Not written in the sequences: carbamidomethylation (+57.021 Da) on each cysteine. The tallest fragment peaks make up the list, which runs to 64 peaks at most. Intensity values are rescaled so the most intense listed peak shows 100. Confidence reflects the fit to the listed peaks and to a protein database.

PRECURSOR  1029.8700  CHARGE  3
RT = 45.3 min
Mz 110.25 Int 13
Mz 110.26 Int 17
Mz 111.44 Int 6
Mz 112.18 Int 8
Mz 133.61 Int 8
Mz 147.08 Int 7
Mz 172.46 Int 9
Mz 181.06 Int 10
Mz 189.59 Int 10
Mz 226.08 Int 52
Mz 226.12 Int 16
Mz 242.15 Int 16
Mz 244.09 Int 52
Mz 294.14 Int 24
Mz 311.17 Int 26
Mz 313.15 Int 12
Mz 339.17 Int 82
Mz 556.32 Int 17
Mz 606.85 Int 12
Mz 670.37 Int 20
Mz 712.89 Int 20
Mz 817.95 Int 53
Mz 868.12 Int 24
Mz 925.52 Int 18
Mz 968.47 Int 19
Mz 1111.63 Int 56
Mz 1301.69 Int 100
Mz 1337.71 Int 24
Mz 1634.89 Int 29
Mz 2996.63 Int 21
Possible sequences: {"ENLQPQSSGVQGQVPISPEPLQRPEMLK at M+1": "60%"}
Measured neutral mass: 3086.588 Da (M+1 peak)
Assigned peaks: 226.08 b2-H2O+, 226.12 QP internal, 242.15 LQ internal, 244.09 b2+, 313.15 PQS internal, 339.17 b3-H2O+, 556.32 y9++, 712.89 y12++, 817.95 y14++, 1111.63 y9+, 1301.69 y24++, 1337.71 y11+, 1634.89 y14+

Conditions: The sample originates from Homo sapiens. The digest was prepared with trypsin. Fragmentation technique: HCD.